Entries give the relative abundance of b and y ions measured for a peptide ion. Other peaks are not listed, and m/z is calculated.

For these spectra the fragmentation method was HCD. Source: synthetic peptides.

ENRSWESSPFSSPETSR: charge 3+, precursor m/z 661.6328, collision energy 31
```
* mz=175.119; i=21; ion=y1
* mz=295.151; i=232; ion=y5++
* mz=338.667; i=25; ion=y6++
* mz=363.199; i=76; ion=y3
* mz=400.194; i=42; ion=b3
* mz=401.678; i=19; ion=b6++
* mz=487.226; i=21; ion=b4
* mz=488.710; i=17; ion=b8++
* mz=492.241; i=72; ion=y4
* mz=504.243; i=593; ion=y9++
* mz=537.236; i=23; ion=b9++
* mz=547.759; i=23; ion=y10++
* mz=589.294; i=772; ion=y5
* mz=610.770; i=19; ion=b10++
* mz=673.305; i=124; ion=b5
* mz=676.326; i=405; ion=y6
* mz=746.329; i=16; ion=b13++
* mz=763.358; i=999; ion=y7
* mz=802.348; i=204; ion=b6
* mz=889.380; i=166; ion=b7
* mz=910.427; i=425; ion=y8
* mz=976.412; i=773; ion=b8
* mz=1007.479; i=636; ion=y9
* mz=1094.511; i=46; ion=y10
* mz=1181.543; i=48; ion=y11
* mz=1220.533; i=43; ion=b10
* mz=1307.565; i=18; ion=b11
* mz=1394.597; i=19; ion=b12
```

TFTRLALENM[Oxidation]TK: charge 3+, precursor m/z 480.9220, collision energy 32
```
* mz=147.113; i=87; ion=y1
* mz=248.160; i=118; ion=y2
* mz=249.123; i=88; ion=b2
* mz=253.640; i=32; ion=b4++
* mz=310.182; i=13; ion=b5++
* mz=345.700; i=26; ion=b6++
* mz=395.196; i=39; ion=y3
* mz=506.272; i=71; ion=b4
* mz=509.239; i=148; ion=y4
* mz=546.298; i=45; ion=y9++
* mz=596.821; i=999; ion=y10++
* mz=619.356; i=54; ion=b5
* mz=638.281; i=115; ion=y5
* mz=670.356; i=363; ion=y11++
* mz=690.393; i=214; ion=b6
* mz=751.365; i=119; ion=y6
* mz=803.477; i=64; ion=b7
* mz=822.403; i=34; ion=y7
* mz=935.487; i=13; ion=y8
```

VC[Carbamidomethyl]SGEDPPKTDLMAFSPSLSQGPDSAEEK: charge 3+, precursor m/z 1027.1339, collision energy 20
```
* mz=147.113; i=90; ion=y1
* mz=260.106; i=153; ion=b2
* mz=276.155; i=67; ion=y2
* mz=405.198; i=68; ion=y3
* mz=648.229; i=287; ion=b6
* mz=672.818; i=999; ion=y13++
* mz=715.818; i=94; ion=b13++
* mz=716.334; i=385; ion=y14++
* mz=751.337; i=332; ion=b14++
* mz=775.347; i=187; ion=y7
* mz=789.868; i=96; ion=y15++
* mz=824.871; i=193; ion=b15++
* mz=825.386; i=140; ion=y16++
* mz=832.368; i=453; ion=y8
* mz=868.387; i=533; ion=b16++
* mz=916.913; i=71; ion=b17++
* mz=960.427; i=216; ion=y9
* mz=960.429; i=216; ion=b18++
* mz=970.430; i=109; ion=b9
* mz=1004.962; i=107; ion=y19++
* mz=1016.971; i=76; ion=b19++
* mz=1047.459; i=473; ion=y10
* mz=1060.487; i=104; ion=b20++
* mz=1153.027; i=104; ion=b22++
* mz=1160.543; i=107; ion=y11
* mz=1216.586; i=263; ion=y23++
* mz=1247.575; i=181; ion=y12
* mz=1344.628; i=961; ion=y13
* mz=1402.623; i=155; ion=b27++
* mz=1410.648; i=103; ion=y27++
* mz=1431.660; i=201; ion=y14
* mz=1578.728; i=103; ion=y15
* mz=1648.734; i=108; ion=b15
* mz=1649.765; i=147; ion=y16
* mz=1735.767; i=196; ion=b16
```

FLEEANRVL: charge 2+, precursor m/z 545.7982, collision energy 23
```
* mz=132.102; i=38; ion=y1
* mz=231.170; i=32; ion=y2
* mz=261.160; i=449; ion=b2
* mz=387.271; i=31; ion=y3
* mz=390.202; i=107; ion=b3
* mz=415.722; i=62; ion=y7++
* mz=430.717; i=154; ion=b7++
* mz=472.264; i=60; ion=y8++
* mz=480.251; i=130; ion=b8++
* mz=501.314; i=111; ion=y4
* mz=519.245; i=65; ion=b4
* mz=572.352; i=203; ion=y5
* mz=590.282; i=25; ion=b5
* mz=701.394; i=326; ion=y6
* mz=704.325; i=9; ion=b6
* mz=830.437; i=999; ion=y7
* mz=860.426; i=62; ion=b7
* mz=943.521; i=89; ion=y8
* mz=959.495; i=46; ion=b8
```